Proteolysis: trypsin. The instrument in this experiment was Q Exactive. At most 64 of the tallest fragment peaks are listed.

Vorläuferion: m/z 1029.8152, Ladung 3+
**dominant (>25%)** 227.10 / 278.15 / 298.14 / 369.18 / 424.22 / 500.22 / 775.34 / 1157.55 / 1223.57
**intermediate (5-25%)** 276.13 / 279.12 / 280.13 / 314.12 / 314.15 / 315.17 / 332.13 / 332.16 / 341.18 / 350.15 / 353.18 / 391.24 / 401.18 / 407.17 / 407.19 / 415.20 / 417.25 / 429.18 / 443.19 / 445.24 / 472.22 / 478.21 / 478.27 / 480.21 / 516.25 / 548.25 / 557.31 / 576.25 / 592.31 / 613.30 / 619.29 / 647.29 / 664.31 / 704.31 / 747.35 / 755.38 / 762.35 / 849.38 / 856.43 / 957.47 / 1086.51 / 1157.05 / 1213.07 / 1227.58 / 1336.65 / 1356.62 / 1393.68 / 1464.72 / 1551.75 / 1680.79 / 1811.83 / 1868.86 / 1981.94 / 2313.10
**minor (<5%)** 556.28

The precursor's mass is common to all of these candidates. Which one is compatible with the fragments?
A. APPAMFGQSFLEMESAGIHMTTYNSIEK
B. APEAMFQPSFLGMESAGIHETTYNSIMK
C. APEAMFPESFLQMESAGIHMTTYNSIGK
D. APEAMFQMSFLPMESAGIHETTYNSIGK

B; APEAMFQPSFLGMESAGIHETTYNSIMK. Matched b and y ions by option: 8 for A, 24 for B, 5 for C and 8 for D.

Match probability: 99%
Peak identities: 278.15: y2 | 391.24: y3 | 478.27: y4 | 592.31: y5 | 755.38: y6 | 856.43: y7 | 957.47: y8 | 1086.51: y9 | 1223.57: y10 | 1336.65: y11 | 1393.68: y12 | 1464.72: y13 | 1551.75: y14 | 1680.79: y15 | 1811.83: y16 | 1868.86: y17 | 1981.94: y18 | 2313.10: y21 | 1157.05: y21++ | 298.14: b3 | 369.18: b4 | 500.22: b5 | 647.29: b6 | 775.34: b7 | 280.13: b3-H2O | 341.18: a4 | 472.22: a5 | 619.29: a6 | 747.35: a7 | 227.10: internal-PE | 276.13: internal-FQ | 279.12: internal-MF | 314.12: internal-EAM-H2O | 314.15: internal-PSF-H2O | 315.17: internal-NSI | 332.13: internal-EAM | 332.16: internal-PSF | 350.15: internal-AMF | 407.17: internal-MFQ | 429.18: internal-PEAM | 445.24: internal-PSFL | 478.21: internal-AMFQ | 480.21: internal-TTYN | 576.25: internal-PEAMF | 704.31: internal-PEAMFQ | 1157.55: y21++ isotope